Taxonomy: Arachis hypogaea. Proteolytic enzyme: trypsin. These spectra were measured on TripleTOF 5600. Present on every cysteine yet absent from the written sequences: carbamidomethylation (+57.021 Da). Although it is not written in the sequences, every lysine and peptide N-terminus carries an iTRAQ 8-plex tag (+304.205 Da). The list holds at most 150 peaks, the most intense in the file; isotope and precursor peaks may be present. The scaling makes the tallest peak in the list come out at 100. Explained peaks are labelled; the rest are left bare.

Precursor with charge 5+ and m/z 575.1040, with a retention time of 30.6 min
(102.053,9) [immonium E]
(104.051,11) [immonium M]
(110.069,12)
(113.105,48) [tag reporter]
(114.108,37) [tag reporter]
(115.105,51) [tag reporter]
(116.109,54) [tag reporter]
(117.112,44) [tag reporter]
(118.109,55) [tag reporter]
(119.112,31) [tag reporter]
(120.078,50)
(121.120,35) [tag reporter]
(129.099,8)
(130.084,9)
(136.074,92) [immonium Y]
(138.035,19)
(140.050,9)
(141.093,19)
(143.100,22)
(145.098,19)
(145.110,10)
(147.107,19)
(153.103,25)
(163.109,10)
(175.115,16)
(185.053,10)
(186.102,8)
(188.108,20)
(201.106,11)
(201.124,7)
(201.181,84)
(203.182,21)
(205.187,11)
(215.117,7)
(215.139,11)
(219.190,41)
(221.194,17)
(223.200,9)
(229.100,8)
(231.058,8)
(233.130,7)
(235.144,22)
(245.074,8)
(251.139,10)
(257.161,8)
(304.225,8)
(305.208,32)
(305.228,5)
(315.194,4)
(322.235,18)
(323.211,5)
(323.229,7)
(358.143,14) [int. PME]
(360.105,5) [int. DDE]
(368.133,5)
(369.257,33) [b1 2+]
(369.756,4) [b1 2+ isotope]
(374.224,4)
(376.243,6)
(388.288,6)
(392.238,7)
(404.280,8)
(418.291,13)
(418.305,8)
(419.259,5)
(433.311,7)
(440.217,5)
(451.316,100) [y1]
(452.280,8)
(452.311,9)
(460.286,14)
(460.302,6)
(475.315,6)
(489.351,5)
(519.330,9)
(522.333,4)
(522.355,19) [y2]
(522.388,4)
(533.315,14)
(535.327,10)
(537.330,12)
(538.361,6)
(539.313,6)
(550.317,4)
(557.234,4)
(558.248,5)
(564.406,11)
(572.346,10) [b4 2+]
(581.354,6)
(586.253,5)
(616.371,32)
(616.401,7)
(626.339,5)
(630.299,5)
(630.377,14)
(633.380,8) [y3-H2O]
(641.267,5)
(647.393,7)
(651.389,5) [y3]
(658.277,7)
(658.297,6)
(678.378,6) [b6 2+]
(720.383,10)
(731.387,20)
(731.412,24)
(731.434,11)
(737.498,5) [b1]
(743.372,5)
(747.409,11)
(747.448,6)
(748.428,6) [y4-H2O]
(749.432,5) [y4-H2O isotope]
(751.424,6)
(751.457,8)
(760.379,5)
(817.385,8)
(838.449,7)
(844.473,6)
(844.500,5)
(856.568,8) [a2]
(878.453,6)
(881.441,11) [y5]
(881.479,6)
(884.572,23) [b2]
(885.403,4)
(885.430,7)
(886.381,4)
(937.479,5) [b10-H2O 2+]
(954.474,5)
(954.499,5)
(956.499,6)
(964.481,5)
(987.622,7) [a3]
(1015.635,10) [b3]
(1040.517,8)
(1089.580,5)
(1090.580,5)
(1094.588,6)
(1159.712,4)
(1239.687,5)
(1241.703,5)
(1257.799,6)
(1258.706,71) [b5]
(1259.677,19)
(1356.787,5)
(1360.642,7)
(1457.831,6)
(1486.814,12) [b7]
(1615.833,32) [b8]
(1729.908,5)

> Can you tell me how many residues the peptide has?
A total of 16 residues.

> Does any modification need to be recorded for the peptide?
Modifications to report: none.

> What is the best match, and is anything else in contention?
KFMQDPMEIYVDDEAK
P(correct): 99%
Could also be: n/a

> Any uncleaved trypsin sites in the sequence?
Missed cleavage count: 1; located after K1.

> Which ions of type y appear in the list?
y1, y2, y3 and y5.

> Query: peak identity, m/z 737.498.
mz=737.498; ion=b1; description=the first residue (K), charge 1+